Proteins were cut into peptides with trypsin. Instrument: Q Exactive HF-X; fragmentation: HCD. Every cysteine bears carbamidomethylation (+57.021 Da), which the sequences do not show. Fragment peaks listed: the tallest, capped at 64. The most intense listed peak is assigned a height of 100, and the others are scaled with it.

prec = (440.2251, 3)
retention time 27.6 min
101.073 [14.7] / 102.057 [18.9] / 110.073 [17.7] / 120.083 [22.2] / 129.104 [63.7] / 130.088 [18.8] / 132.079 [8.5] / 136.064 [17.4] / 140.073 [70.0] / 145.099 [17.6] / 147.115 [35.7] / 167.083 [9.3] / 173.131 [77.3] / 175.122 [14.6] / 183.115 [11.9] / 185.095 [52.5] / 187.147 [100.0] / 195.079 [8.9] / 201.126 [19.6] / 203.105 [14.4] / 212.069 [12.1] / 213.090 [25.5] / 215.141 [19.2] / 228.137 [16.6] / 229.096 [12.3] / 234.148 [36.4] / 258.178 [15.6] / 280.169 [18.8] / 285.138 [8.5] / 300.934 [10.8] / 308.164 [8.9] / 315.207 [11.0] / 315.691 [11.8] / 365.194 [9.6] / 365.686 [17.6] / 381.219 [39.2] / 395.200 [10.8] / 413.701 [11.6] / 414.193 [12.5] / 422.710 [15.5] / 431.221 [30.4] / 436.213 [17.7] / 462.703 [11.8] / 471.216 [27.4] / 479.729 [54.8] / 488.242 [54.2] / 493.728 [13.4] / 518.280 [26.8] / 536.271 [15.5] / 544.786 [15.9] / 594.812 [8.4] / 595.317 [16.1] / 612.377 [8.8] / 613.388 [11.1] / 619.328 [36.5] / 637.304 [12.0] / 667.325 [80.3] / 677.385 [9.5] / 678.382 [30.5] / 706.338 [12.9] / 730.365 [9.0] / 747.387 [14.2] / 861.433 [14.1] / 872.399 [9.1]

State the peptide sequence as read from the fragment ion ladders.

The precursor at m/z 440.2251, charge 3+, has a neutral mass of 1317.653 Da.

We read the y series from the C-terminus, starting from water plus a proton (19.018):
y1 147.115: +128.097 = K
y2 234.148: +87.033 = S
y3 381.219: +147.071 = F
y4 518.280: +137.061 = H
y5 619.328: +101.048 = T
y6 747.387: +128.059 = Q
y7 861.433: +114.046 = N
MH+ exceeds the last y ion by 457.23, corresponding to an unassigned stretch

That gives {457.23}NQTHFSK; these steps do not settle the rest.

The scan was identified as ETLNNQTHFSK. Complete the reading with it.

The gap of 457.23 is ETLN, calculated 457.217.
The peptide's calculated mass is 1317.631 Da.

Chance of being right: 99%
Matched peaks: Imm-Q at 101.073 | a1 at 102.057 | Imm-H at 110.073 | Imm-F at 120.083 | y1-H2O at 129.104 | y1-NH3 at 130.088 | y1 at 147.115 | a2 at 203.105 | b2-H2O at 213.090 | y2 at 234.148 | y6-H2O++ at 365.194 | y6-NH3++ at 365.686 | y3 at 381.219 | y7-NH3++ at 422.710 | y7++ at 431.221 | y8-NH3++ at 479.729 | y8++ at 488.242 | y4 at 518.280 | y9-NH3++ at 536.271 | y9++ at 544.786 | y5 at 619.328 | y6-NH3 at 730.365 | y6 at 747.387 | y7 at 861.433